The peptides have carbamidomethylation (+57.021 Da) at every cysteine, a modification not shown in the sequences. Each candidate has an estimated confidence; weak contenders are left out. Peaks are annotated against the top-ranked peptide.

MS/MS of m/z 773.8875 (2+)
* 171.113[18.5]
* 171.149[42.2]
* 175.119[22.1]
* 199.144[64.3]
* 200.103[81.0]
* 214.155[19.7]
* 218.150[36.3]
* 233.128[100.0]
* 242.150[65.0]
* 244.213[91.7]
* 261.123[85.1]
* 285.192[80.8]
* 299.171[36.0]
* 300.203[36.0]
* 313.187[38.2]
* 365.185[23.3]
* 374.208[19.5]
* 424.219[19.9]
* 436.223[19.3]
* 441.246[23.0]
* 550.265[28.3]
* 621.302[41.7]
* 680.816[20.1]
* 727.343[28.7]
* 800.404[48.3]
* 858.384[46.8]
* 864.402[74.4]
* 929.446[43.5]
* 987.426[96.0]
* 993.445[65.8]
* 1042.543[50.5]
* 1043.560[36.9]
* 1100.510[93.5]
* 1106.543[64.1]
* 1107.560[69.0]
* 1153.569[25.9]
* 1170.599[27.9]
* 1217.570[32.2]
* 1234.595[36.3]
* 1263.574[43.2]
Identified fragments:
- 218.150: y2
- 365.185: y3
- 436.223: y4
- 550.265: y5
- 621.302: y6
- 864.402: y8
- 993.445: y9
- 1234.595: y11
- 200.103: b3
- 313.187: b4
- 441.246: b5
- 800.404: y8-CH4SO
- 929.446: y9-CH4SO
- 1217.570: y11-NH3
- 424.219: b5-NH3
- 285.192: a4
- 242.150: int AGI
- 299.171: int GIQ
Best hit: AAGIQLEGWANAM(+15.99)AK 0.99
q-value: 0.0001
Protein's organism: Entamoeba histolytica
Precursor neutral mass: 1545.760 Da
Residues the ladder does not order: A1-G3, G8-W9, A14-K15
Probable second peptide in the scan: TSPYIEMSCYVAK [z=2] - y6 727.343, y7 858.384, y8 987.426, y9 1100.510, y10 1263.574

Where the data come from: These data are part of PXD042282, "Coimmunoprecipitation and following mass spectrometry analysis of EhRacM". The biological source of the sample is Entamoeba histolytica HM-1:IMSS. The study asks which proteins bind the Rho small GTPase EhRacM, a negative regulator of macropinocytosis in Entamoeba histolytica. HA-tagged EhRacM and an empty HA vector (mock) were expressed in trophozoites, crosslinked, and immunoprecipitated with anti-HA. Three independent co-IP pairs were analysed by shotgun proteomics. Conditions of this sample: strain: HM-1:IMSS; material: trophozoites; genotype: empty vector (pEhEx-HA mock); treatment: DSP crosslinking; medium: BIS medium; extract: anti-HA co-immunoprecipitation eluate. Cleaved with trypsin. Spectra were acquired on Orbitrap Fusion Lumos.